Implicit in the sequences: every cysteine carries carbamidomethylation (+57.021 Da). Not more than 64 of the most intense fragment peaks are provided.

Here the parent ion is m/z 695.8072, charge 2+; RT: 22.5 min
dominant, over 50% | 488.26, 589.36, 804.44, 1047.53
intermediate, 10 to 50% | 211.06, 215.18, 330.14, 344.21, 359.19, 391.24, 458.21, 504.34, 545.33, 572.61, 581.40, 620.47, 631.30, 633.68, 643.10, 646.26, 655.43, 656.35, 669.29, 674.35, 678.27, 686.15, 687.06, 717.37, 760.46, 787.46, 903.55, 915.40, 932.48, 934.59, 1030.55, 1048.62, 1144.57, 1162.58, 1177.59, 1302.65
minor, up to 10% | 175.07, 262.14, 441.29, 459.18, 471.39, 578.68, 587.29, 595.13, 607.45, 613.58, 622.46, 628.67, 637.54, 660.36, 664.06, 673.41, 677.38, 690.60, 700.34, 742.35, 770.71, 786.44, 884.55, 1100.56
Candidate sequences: {"[Acetyl]-SVDDQSQTPSER": "99%"}
Modified residues: acetylation on the N-terminus | Explained intensity: 59% | Bond coverage: 10 of 11 | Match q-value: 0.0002 | Measured neutral mass: 1389.600 Da
Peak annotations:
mz,ion
175.07,y1
211.06,b2-H2O
344.21,b3
359.19,y6^2
391.24,y3
441.29,b4-H2O
459.18,b4
488.26,y4
587.29,b5
589.36,y5
622.46,y11-H2O^2
631.30,y11^2
656.35,b6-H2O
674.35,b6
687.06,parent-H2O^2
700.34,y6-NH3
717.37,y6
786.44,y7-H2O
804.44,y7
903.55,b8
932.48,y8
1047.53,y9
1048.62,y9 isotope
1144.57,y10-H2O
1162.58,y10

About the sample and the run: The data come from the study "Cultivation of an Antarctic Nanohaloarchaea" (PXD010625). Proteolysis was carried out with trypsin. Measurements were performed with Orbitrap Fusion Lumos as the instrument. Fragment m/z values are accurate only to about 0.5.